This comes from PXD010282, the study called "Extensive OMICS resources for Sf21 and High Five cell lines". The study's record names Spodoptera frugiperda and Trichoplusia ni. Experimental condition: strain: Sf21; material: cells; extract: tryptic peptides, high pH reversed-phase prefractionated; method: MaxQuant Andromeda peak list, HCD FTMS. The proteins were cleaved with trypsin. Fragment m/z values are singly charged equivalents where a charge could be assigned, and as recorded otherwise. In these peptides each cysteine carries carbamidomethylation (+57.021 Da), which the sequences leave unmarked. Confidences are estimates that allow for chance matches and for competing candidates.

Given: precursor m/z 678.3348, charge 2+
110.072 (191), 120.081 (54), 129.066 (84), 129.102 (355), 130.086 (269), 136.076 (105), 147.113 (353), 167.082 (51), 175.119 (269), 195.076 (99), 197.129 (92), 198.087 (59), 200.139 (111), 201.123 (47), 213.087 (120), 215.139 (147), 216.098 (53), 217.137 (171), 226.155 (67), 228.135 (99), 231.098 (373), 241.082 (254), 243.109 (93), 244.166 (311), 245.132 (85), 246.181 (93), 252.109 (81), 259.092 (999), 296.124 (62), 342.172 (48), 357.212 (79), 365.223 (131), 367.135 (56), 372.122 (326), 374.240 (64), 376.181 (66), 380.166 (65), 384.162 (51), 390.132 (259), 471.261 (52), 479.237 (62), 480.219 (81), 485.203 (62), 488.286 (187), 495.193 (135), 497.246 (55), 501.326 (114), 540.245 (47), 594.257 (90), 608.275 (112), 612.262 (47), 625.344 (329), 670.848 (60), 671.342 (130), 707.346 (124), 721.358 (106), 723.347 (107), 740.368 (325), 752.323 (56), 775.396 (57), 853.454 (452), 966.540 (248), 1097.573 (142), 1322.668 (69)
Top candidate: EEMLLDHNQVK
Estimated confidence: 99%
Could also be: -
Molecular formula: C57H94N16O20S; Calculated monoisotopic mass: 1354.6551 Da; Precursor error: -0.0 ppm; Share of listed intensity explained: 69%; Observed mass: 1354.655 Da
Assignments: 110.07 (imm(H)), 129.10 (y1-H2O), 130.09 (y1-NH3), 147.11 (y1), 200.14 (int. QV-CO), 217.14 (int. ML-CO), 228.14 (int. QV), 231.10 (a2), 241.08 (b2-H2O), 243.11 (int. NQ), 245.13 (int. ML), 246.18 (y2), 252.11 (int. HN), 259.09 (b2), 357.21 (y3-NH3), 367.14 (int. DHN), 372.12 (b3-H2O), 374.24 (y3), 380.17 (int. HNQ), 390.13 (b3), 471.26 (y4-NH3), 479.24 (int. HNQV), 480.22 (int. LDHN), 485.20 (b4-H2O), 488.29 (y4), 495.19 (int. DHNQ), 625.34 (y5), 723.35 (y6-NH3), 740.37 (y6), 853.45 (y7), 966.54 (y8), 1097.57 (y9)